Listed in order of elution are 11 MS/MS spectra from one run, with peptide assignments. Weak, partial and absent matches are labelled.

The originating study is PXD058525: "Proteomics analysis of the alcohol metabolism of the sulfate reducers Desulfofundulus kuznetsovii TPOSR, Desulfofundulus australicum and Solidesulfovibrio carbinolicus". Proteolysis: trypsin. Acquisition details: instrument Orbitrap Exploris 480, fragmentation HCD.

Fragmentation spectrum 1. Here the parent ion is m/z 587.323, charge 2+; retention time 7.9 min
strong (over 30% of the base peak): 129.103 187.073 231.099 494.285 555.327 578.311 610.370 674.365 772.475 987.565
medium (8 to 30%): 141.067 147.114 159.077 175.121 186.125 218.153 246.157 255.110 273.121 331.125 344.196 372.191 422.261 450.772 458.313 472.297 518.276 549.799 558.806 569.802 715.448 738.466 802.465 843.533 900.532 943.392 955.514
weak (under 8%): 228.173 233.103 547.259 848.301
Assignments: 159.077 a2, 175.121 y1, 186.125 int GK, 187.073 b2, 246.157 y2, 273.121 int SGAG, 331.125 b4, 422.261 y8²⁺, 450.772 y9²⁺, 458.313 y4, 494.285 y10²⁺, 549.799 y11-H2O²⁺, 558.806 y11²⁺, 578.311 precursor-H2O²⁺, 715.448 y6, 772.475 y7, 900.532 y9, 987.565 y10
ID: GESGAGKELVAR
Conf.: probable, 90%
Alternative assignments: n/a
PTMs: none

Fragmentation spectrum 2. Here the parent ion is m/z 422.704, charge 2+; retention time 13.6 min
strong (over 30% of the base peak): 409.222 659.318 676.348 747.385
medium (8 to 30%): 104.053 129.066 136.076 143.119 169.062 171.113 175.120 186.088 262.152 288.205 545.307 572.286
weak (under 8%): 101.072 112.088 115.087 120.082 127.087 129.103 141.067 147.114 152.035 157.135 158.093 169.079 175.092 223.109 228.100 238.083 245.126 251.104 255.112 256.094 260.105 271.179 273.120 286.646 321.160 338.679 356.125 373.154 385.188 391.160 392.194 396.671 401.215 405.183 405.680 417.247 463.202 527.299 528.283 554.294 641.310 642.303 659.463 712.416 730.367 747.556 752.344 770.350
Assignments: 101.072 immonium Q, 112.088 immonium R-NH3, 120.082 immonium F, 136.076 immonium Y, 158.093 a2, 169.062 b2-NH3, 175.120 y1, 186.088 b2, 223.109 int SY-CO, 245.126 a3, 251.104 int SY, 255.112 b3-H2O, 256.094 b3-NH3, 262.152 y2, 273.120 b3, 286.646 y4²⁺, 321.160 y5-H2O²⁺, 385.188 y6-H2O²⁺, 392.194 y3-NH3, 409.222 y3, 572.286 y4, 641.310 y5-H2O, 659.318 y5, 770.350 y6-NH3
ID: GQSYFSR
Conf.: probable, 90%
Alternative assignments: n/a
PTMs: none

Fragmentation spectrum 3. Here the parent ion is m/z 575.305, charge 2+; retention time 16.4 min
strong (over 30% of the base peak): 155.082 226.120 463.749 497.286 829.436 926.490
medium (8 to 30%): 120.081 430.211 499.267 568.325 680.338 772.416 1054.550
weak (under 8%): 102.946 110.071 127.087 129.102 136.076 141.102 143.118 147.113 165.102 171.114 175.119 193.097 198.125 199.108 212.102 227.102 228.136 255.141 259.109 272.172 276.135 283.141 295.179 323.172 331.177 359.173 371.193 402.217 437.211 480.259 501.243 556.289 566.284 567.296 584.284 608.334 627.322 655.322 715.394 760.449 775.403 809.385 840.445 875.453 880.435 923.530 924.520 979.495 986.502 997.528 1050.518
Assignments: 136.076 immonium Y, 143.118 a2, 171.114 b2, 175.119 y1, 228.136 b3, 283.141 y5-H2O²⁺, 402.217 y4-H2O, 680.338 y6, 809.385 y7, 979.495 y9, 1050.518 y10
ID: VAGIEPYGTSR
Conf.: uncertain, 40%
Alternative assignments: n/a

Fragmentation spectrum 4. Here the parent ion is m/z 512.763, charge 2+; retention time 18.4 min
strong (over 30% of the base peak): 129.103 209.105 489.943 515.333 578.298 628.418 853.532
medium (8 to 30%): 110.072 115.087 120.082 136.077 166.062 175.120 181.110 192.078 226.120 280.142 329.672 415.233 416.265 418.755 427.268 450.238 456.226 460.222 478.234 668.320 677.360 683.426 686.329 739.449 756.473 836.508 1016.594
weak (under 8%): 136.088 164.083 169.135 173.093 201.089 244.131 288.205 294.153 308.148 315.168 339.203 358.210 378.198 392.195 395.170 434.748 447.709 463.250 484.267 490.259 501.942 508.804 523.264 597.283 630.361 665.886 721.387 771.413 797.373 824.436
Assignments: 120.082 immonium F, 129.103 y1-H2O, 136.077 immonium Y, 173.093 a2, 201.089 b2, 244.131 y3-NH3, 358.210 y4, 415.233 y5, 578.298 y6, 824.436 y8
ID: EAFVYGPGGK
Conf.: probable, 90%
Alternative assignments: n/a
PTMs: none
Another precursor seems to contribute: AHADKYPQLVQLR [z=3] - 175.120 y1, 209.105 b2, 280.142 b3, 288.205 y2, 395.170 b4, 416.265 y3, 515.333 y4, 523.264 b5, 628.418 y5, 686.329 b6, 756.473 y6, 853.532 y7, 1016.594 y8

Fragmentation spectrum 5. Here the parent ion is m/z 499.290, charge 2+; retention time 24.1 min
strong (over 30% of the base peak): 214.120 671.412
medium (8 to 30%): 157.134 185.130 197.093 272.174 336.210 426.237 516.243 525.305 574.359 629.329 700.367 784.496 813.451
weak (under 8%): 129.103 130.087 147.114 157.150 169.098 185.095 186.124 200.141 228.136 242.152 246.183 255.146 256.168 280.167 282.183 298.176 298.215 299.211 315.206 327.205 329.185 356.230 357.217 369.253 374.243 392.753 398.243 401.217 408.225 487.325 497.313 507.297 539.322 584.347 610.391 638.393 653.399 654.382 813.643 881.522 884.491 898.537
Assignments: 157.134 a2, 185.130 b2, 298.215 b3, 369.253 b4, 629.329 y5, 700.367 y6, 813.451 y7
ID: AIIADPEIR
Conf.: uncertain, 45%
Alternative assignments: n/a
Another precursor seems to contribute: VNIPSLQVK [z=2] - 147.114 y1, 214.120 b2, 246.183 y2, 327.205 b3, 374.243 y3, 487.325 y4, 574.359 y5, 671.412 y6, 784.496 y7, 898.537 y8

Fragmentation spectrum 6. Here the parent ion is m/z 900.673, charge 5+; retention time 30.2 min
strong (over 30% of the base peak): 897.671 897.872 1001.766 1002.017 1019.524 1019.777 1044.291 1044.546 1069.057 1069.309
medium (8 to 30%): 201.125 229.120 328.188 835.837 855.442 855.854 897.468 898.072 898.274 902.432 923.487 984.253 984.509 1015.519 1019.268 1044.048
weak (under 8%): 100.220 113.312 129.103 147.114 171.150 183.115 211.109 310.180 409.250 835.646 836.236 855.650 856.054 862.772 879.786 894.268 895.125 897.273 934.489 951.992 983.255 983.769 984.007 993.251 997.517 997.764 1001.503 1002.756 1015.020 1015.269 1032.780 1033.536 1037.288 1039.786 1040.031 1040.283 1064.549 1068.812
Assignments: -
ID: unassigned

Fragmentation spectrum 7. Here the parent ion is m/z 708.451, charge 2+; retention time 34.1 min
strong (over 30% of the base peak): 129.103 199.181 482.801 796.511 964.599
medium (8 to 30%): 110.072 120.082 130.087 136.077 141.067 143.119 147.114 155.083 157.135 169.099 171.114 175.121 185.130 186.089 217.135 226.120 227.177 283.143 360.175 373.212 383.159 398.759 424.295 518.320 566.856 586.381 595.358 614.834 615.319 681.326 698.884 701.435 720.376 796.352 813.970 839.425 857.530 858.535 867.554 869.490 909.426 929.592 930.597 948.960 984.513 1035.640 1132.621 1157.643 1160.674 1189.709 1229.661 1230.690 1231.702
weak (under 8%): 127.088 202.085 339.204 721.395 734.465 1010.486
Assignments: 175.121 y1, 199.181 a2, 226.120 int GPA, 227.177 b2, 339.204 int LGPA, 398.759 y8²⁺, 482.801 y10²⁺, 518.320 y11²⁺, 566.856 y12²⁺, 586.381 y6, 595.358 y13²⁺, 796.511 y8, 867.554 y9, 964.599 y10, 1035.640 y11, 1189.709 y13
ID: LLGPAPAPLALVAGR
Conf.: probable, 85%
Alternative assignments: n/a
PTMs: none

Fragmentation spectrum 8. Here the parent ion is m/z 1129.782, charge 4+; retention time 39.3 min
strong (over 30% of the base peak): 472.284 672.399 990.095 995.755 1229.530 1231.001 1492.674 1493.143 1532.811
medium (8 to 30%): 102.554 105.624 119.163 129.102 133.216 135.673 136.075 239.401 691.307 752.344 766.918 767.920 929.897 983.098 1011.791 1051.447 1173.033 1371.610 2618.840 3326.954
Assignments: 129.102 y1-H2O, 136.075 immonium Y, 472.284 y4, 672.399 y6, 691.307 b12²⁺, 766.918 y14²⁺, 1229.530 b22²⁺, 1532.811 y14
ID: GSDHSMDRNLMHLSFEGGELEDPWNEPSADTYLLTVPVEK
Conf.: uncertain, 60%
Alternative assignments: n/a

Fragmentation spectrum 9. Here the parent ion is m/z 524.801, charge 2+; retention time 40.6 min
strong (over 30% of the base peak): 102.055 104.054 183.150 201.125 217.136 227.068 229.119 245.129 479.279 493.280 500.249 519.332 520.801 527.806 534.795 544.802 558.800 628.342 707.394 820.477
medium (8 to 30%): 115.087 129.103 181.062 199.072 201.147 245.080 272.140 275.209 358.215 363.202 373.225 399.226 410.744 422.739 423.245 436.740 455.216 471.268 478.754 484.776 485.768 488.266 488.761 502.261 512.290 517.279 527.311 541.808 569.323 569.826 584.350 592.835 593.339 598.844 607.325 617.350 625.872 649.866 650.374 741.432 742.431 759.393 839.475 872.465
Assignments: -
ID: unidentified

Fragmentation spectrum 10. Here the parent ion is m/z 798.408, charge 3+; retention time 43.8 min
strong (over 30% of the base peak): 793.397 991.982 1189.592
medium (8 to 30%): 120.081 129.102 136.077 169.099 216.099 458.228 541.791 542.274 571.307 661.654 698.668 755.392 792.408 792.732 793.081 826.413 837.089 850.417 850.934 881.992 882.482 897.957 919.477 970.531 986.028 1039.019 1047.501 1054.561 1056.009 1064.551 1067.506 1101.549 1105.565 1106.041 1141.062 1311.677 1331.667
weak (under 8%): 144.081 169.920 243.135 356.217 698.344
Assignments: -
ID: unassigned

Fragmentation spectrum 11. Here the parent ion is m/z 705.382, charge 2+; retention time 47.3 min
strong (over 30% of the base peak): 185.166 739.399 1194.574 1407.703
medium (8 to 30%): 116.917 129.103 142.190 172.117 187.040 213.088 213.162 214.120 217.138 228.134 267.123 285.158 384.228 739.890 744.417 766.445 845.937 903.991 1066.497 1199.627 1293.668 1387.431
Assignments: -
ID: none found